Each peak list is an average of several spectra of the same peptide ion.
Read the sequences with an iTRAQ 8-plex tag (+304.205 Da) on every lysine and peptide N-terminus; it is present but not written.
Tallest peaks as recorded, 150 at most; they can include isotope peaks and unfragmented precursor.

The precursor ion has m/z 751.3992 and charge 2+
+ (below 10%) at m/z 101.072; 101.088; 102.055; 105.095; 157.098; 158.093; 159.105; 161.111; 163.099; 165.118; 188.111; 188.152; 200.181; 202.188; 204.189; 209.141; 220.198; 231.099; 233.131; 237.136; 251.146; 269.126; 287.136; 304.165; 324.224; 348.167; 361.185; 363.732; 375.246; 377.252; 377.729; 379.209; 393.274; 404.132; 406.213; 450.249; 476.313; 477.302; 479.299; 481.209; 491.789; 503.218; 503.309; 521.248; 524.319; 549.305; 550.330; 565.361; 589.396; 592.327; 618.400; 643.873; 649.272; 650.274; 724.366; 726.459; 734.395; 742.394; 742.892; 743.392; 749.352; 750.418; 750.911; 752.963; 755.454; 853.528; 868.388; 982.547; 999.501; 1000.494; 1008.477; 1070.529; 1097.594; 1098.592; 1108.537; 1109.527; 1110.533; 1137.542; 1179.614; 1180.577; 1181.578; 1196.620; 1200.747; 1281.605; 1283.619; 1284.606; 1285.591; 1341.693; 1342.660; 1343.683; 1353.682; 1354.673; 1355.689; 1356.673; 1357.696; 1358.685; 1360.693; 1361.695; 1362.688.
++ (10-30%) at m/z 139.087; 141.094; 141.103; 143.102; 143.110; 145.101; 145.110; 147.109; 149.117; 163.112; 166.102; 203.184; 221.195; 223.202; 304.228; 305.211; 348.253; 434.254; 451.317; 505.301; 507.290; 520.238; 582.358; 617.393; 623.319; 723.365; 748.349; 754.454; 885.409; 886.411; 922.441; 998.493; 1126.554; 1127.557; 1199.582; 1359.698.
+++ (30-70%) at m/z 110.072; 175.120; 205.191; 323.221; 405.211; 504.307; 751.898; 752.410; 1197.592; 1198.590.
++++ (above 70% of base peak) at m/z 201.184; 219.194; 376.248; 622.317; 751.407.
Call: AQIHVEDTER 0.99
Monoisotopic mass: 1500.7839 Da
Share of listed intensity explained: 39%
Bonds covered: 9 of 9
Source protein: Pyrimidine-specific ribonucleoside hydrolase RihA (rihA, P41409)
Location: 195-204
Order not fixed by the main ion series: none
Explained peaks: 101.072 imm(Q), 102.055 imm(E), 110.072 imm(H), 158.093 y1-NH3, 175.120 y1, 287.136 y2-NH3, 304.165 y2, 305.211 cleaved tag, 348.253 a1, 376.248 b1, 377.252 b1 iso1, 379.209 internal QIH, 405.211 y3, 406.213 y3 iso1, 476.313 a2, 481.209 internal HVED, 491.789 b6++, 504.307 b2, 520.238 y4, 521.248 y4 iso1, 549.305 b7++, 589.396 a3, 617.393 b3, 618.400 b3 iso1, 726.459 a4, 742.394 precursor-H2O++, 742.892 precursor-NH3++, 743.392 precursor-NH3++ iso1, 748.349 y6, 749.352 y6 iso1, 751.407 precursor++, 751.898 precursor++ iso1, 752.410 precursor++ iso2, 754.454 b4, 755.454 b4 iso1, 853.528 b5, 868.388 y7-NH3, 885.409 y7, 886.411 y7 iso1, 998.493 y8, 999.501 y8 iso1, 1000.494 y8 iso2, 1097.594 b7, 1098.592 b7 iso1, 1108.537 y9-H2O, 1109.527 y9-NH3, 1110.533 y9-NH3 iso1, 1126.554 y9, 1127.557 y9 iso1

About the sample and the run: Taxonomy: Escherichia coli. Fragmentation type: HCD.